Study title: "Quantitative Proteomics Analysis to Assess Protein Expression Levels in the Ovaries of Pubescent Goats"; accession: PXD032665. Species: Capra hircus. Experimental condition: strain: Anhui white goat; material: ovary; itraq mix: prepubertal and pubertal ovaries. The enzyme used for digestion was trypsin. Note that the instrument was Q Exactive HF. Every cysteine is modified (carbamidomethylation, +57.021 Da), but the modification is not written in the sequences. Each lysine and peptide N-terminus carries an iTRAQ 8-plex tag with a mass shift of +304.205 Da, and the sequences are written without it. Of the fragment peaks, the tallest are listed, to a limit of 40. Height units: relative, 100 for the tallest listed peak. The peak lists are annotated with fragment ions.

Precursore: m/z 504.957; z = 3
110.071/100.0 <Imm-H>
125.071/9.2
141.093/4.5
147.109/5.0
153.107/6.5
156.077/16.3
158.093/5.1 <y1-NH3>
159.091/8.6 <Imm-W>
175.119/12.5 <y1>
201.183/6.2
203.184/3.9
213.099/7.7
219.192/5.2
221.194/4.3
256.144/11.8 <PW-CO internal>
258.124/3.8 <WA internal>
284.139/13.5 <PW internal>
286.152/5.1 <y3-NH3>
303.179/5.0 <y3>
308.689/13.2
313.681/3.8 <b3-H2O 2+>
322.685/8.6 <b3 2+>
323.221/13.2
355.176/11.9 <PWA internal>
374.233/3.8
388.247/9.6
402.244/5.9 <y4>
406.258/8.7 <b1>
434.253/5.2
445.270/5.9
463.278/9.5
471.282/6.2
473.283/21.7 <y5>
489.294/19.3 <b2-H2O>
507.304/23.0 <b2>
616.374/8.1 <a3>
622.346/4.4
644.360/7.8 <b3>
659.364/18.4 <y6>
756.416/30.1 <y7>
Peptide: TTHLPWAVAGR (0.99)
Formula: C62[13C]7H109N20[15N]O17 | Monoisotopic mass: 1511.8516 Da | Matched intensity: 70% | Bond coverage: 9 of 10 | Precursor neutral mass: 1511.849 Da